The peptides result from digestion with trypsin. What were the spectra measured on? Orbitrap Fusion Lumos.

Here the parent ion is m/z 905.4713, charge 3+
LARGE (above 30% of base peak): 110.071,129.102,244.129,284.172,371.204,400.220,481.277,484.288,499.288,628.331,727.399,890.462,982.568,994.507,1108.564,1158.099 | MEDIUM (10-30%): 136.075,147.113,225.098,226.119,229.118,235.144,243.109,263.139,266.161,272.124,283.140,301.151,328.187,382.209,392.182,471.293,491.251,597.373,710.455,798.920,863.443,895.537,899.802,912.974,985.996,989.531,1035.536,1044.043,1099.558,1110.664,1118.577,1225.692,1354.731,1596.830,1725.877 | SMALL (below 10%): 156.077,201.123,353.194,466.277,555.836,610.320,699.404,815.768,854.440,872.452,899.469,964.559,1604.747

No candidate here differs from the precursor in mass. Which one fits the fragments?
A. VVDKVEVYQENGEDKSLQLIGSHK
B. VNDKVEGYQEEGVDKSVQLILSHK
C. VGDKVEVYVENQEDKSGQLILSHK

C, that is, VGDKVEVYVENQEDKSGQLILSHK. Matched b and y ions by option: 10 for A, 6 for B and 30 for C.

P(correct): 99%
Identified fragments: 110.071 imm H, 129.102 a2, 136.075 imm Y, 147.113 y1, 201.123 LS internal, 225.098 SH internal, 229.118 VE internal, 235.144 VY-28 internal, 243.109 NQ internal, 244.129 a3, 263.139 VY internal, 266.161 y2-18, 272.124 b3, 284.172 y2, 301.151 GDK internal, 328.187 VEV internal, 353.194 y3-18, 371.204 y3, 382.209 b4-18, 392.182 EVY internal, 400.220 b4, 466.277 y4-18, 471.293 a5, 481.277 b5-18, 484.288 y4, 491.251 VEVY internal, 499.288 b5, 555.836 y10^2, 597.373 y5, 610.320 b6-18, 628.331 b6, 699.404 a7, 710.455 y6, 727.399 b7, 798.920 y14^2, 854.440 y15-18^2, 863.443 y15^2, 872.452 b8-18, 890.462 b8, 895.537 y8, 899.469 parent-18^3, 899.802 parent-17^3, 912.974 y16^2, 964.559 y9-18, 982.568 y9, 985.996 y17-17^2, 989.531 b9, 994.507 y17^2, 1035.536 y18-17^2, 1044.043 y18^2, 1099.558 y19-18^2, 1108.564 y19^2, 1110.664 y10, 1118.577 b10, 1158.099 y20^2, 1225.692 y11, 1354.731 y12, 1596.830 y14, 1604.747 b14, 1725.877 y15